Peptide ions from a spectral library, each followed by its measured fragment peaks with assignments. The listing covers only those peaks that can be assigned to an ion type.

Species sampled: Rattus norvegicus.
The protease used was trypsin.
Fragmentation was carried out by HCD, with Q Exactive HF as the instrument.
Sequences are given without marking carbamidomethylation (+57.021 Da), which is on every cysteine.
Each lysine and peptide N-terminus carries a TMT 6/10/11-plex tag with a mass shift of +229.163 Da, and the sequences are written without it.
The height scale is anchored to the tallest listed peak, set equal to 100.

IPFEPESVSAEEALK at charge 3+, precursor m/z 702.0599
102.056;6 "immonium E"
159.077;10 "SA internal"
159.113;5 "SV-CO internal"
173.092;3 "AE-CO internal"
187.108;3 "SV internal"
199.108;6 "EP-CO internal"
201.087;10 "AE internal"
227.103;18 "EP internal"
230.171;17 "cleaved tag"
241.083;3 "EE-H2O internal"
259.093;8 "EE internal"
288.119;7 "SAE internal"
296.124;32 "PES-H2O internal"
312.119;3 "AEE-H2O internal"
314.135;11 "PES internal"
315.261;6 "a1"
330.128;5 "AEE internal"
343.255;28 "b1"
374.173;4 "PFE internal"
376.276;76 "y1"
417.164;4 "SAEE internal"
489.360;58 "y2"
560.397;46 "y3"
587.379;11 "b3"
671.427;4 "y4-H2O"
688.429;5 "a4"
689.441;30 "y4"
716.419;100 "b4"
800.472;4 "y5-H2O"
818.484;22 "y5"
889.523;10 "y6"
942.516;17 "b6"
958.542;3 "y7-H2O"
976.553;17 "y7"
1011.537;18 "b7-H2O"
1029.546;15 "b7"
1110.606;4 "b8-H2O"
1128.616;13 "b8"
1215.645;6 "b9"
Estimated confidence: near certain

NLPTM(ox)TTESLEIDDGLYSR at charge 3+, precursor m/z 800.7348
136.076;21 "immonium Y"
173.129;17 "SL-CO internal"
175.120;39 "y1"
201.123;15 "SL internal"
230.171;56 "cleaved tag"
262.151;22 "y2"
344.214;16 "b1"
425.215;32 "y3"
457.299;77 "b2"
595.321;84 "y5"
637.392;25 "b4-H2O"
655.401;42 "b4"
710.345;49 "y6"
802.429;100 "b5"
825.374;80 "y7"
903.483;24 "b6"
938.459;71 "y8"
1067.503;73 "y9"
1180.584;22 "y10"
1202.586;18 "b9-H2O"
1267.623;28 "y11"
1396.660;16 "y12"
Estimated confidence: near certain

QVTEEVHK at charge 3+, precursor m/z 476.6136
101.071;23 "immonium Q"
102.055;33 "immonium E"
110.072;84 "immonium H"
230.171;96 "cleaved tag"
257.171;75 "y2 2+"
306.706;9 "y3 2+"
358.229;15 "b1"
376.276;100 "y1"
457.301;16 "b2"
513.335;70 "y2"
558.345;16 "b3"
687.390;34 "b4"
788.433;12 "a5"
816.434;64 "b5"
915.500;20 "b6"
Estimated confidence: near certain

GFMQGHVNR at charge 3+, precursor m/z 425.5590
101.071;6 "immonium Q"
104.053;9 "immonium M"
110.072;100 "immonium H"
112.087;4 "immonium R-NH3"
120.081;4 "immonium F"
158.093;3 "y1-NH3"
175.120;25 "y1"
230.171;18 "cleaved tag"
263.148;4 "y4 2+"
289.161;6 "y2"
388.231;12 "y3"
406.266;4 "a2"
434.262;16 "b2"
525.290;5 "y4"
565.302;9 "b3"
582.317;11 "y5"
693.354;5 "b4"
750.377;4 "b5"
Estimated confidence: near certain

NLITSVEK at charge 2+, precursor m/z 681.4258
102.055;9 "immonium E"
230.171;100 "cleaved tag"
344.214;28 "b1"
376.276;56 "y1"
429.306;12 "a2"
457.297;36 "b2"
505.319;16 "y2"
570.382;29 "b3"
604.386;9 "y3"
671.433;11 "b4"
672.417;18 "prec-H2O 2+"
672.915;25 "prec-NH3 2+"
673.408;21 "y4-H2O"
691.424;14 "y4"
758.466;7 "b5"
792.469;38 "y5"
905.554;18 "y6"
986.562;12 "b7"
1018.635;11 "y7"
Estimated confidence: near certain